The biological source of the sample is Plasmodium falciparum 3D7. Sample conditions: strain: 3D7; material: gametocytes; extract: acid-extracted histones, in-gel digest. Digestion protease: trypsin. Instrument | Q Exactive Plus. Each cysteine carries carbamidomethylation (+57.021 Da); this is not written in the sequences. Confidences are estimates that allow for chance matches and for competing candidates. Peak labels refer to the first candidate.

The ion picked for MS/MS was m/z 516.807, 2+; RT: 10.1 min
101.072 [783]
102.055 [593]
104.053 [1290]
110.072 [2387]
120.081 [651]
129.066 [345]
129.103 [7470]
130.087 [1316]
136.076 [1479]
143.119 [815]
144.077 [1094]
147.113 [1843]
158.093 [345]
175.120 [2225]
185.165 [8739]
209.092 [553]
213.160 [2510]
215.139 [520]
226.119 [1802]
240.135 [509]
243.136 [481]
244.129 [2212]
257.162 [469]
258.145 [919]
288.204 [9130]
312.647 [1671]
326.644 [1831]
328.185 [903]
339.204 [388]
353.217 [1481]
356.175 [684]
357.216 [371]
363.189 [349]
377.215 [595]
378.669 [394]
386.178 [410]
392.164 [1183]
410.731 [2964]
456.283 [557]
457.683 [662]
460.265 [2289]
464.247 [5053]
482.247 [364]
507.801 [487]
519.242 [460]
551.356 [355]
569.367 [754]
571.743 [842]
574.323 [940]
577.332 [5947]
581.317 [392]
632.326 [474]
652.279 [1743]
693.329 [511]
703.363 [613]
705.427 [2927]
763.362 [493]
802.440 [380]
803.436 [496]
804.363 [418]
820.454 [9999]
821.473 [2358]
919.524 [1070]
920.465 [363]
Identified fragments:
175.12 → y1
377.22 → y3
464.25 → y4
577.33 → y5
705.43 → y6
353.22 → y6++
820.45 → y7
410.73 → y7++
919.52 → y8
460.27 → y8++
213.16 → b2
328.19 → b3
456.28 → b4
569.37 → b5
158.09 → y1-NH3
802.44 → y7-H2O
551.36 → b5-H2O
185.17 → a2
507.80 → p-H2O++
244.13 → int DK
357.22 → int DKL
Candidate: LVDKLSTTR
P(correct): 99%
PTMs: none | Molecular formula: C44H81N13O15 | Calculated monoisotopic mass: 1031.5975 Da | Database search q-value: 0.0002 | From protein: Eukaryotic translation initiation factor 4E (PF3D7_0315100, O97266) | Position in protein: 167-175 | Organism: Plasmodium falciparum | Neutral mass: 1031.599 Da | Order not fixed by the main ion series: none